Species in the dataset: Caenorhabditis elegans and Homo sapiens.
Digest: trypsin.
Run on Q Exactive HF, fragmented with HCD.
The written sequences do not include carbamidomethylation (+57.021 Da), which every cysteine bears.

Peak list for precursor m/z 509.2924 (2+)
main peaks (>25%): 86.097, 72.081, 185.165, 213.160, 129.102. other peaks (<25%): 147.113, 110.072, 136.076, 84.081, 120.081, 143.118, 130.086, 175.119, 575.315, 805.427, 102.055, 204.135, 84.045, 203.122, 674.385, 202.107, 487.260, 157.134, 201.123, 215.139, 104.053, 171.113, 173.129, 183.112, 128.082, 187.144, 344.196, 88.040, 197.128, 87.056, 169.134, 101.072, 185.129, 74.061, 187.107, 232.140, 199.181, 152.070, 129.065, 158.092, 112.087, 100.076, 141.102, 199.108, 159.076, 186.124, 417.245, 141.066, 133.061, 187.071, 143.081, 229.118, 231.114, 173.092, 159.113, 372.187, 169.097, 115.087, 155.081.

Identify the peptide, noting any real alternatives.
VIMVGTGGVGK
Chance of being right: 0.99

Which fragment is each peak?
- 72.08: immonium V
- 74.06: immonium T
- 84.08: immonium K-NH3
- 86.10: immonium L/I
- 104.05: immonium M
- 129.10: y_1-H2O+
- 130.09: y_1-NH3+
- 141.07: int GT-H2O
- 147.11: y_1+
- 159.08: int GT
- 185.17: a_2+
- 186.12: y_2-H2O+
- 187.11: y_2-NH3+
- 203.12: int MV-CO
- 204.14: y_2+
- 213.16: b_2+
- 231.11: int MV
- 344.20: b_3+
- 417.25: y_5+
- 575.32: y_7+
- 674.39: y_8+
- 805.43: y_9+

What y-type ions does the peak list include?
y1, y2, y5, y7, y8 and y9.

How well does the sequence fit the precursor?
The calculated value is m/z 509.2917, and the resulting error is +1.4 ppm.